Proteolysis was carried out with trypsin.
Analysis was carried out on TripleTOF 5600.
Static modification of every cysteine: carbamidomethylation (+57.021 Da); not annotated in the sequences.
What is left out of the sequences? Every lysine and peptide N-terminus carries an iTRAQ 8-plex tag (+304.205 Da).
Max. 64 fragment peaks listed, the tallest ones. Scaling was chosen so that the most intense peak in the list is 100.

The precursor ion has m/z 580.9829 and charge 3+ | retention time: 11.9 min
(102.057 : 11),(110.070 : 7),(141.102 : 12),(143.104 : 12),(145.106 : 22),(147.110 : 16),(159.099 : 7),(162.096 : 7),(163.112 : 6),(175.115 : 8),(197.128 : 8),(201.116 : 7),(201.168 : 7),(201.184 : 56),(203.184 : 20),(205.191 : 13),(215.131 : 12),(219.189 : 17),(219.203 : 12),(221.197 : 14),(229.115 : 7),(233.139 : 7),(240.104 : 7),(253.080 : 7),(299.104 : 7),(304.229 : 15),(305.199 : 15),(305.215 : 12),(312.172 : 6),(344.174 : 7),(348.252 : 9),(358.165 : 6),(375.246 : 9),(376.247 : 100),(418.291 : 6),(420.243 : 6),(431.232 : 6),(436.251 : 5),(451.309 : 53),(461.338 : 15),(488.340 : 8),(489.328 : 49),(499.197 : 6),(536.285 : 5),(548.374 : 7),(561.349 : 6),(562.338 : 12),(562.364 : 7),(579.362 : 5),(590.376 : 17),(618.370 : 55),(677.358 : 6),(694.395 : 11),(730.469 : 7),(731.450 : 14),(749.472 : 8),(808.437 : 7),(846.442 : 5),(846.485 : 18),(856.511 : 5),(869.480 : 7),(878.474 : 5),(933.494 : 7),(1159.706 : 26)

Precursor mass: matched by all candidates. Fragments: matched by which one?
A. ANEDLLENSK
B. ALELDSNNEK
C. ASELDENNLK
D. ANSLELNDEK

B, ALELDSNNEK. Tally of matched b and y ions: 2 for A, 8 for B, 2 for C and 2 for D.

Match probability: 0.99
Fragment matches: [(348.252, "a(1)"), (376.247, "b(1)"), (451.309, "y(1)"), (461.338, "a(2)"), (489.328, "b(2)"), (562.338, "y(2)-H2O"), (590.376, "a(3)"), (618.370, "b(3)"), (694.395, "y(3)"), (731.450, "b(4)"), (808.437, "y(4)"), (846.485, "b(5)"), (933.494, "b(6)")]